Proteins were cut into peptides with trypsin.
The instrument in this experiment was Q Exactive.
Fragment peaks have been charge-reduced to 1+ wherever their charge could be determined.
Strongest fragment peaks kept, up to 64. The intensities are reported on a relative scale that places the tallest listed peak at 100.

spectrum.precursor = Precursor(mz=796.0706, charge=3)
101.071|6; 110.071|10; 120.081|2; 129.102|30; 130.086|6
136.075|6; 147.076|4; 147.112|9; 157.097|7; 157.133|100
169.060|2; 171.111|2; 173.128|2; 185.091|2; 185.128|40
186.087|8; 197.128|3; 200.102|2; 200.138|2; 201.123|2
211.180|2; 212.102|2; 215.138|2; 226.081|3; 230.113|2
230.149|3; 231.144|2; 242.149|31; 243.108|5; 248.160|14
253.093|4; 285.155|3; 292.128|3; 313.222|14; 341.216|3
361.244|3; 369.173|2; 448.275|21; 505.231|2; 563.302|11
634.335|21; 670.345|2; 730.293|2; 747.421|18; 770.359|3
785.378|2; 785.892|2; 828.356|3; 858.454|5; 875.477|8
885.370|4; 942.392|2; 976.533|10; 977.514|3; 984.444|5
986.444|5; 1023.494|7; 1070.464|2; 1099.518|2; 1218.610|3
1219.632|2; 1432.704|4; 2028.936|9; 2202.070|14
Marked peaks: y1 147.112 | y2 248.160 | y3 361.244 | y4 448.275 | y5 563.302 | y6 634.335 | y7 747.421 | y8 875.477 | y9 976.533 | y18²⁺ 1023.494 | y20 2202.070 | b2 185.128 | b3 242.149 | b4 341.216 | y1-H2O 129.102 | y1-NH3 130.086 | y2-H2O 230.149 | y8-NH3 858.454 | y18-NH3 2028.936 | a2 157.133 | a4 313.222 | internal GV 157.097 | internal IG 171.111 | internal SL-CO 173.128 | internal GQ 186.087 | internal LT-H2O 197.128 | internal SL 201.123 | internal QT-H2O 212.102 | internal LT 215.138 | internal QT 230.113 | internal NQ 243.108 | internal HD 253.093 | internal VGQ 285.155 | internal QY 292.128 | imm. Q 101.071 | imm. H 110.071 | imm. Y 136.075
Candidates, best first:
1. AIGVGQYQHDVNQTQLADSLTK | 99%
Modifications: none | Molecular formula: C102H164N30O36 | Calculated monoisotopic mass: 2385.1925 Da | Intensity explained: 86% | Backbone bonds with an ion: 12 of 21 | Neutral mass: 2385.190 Da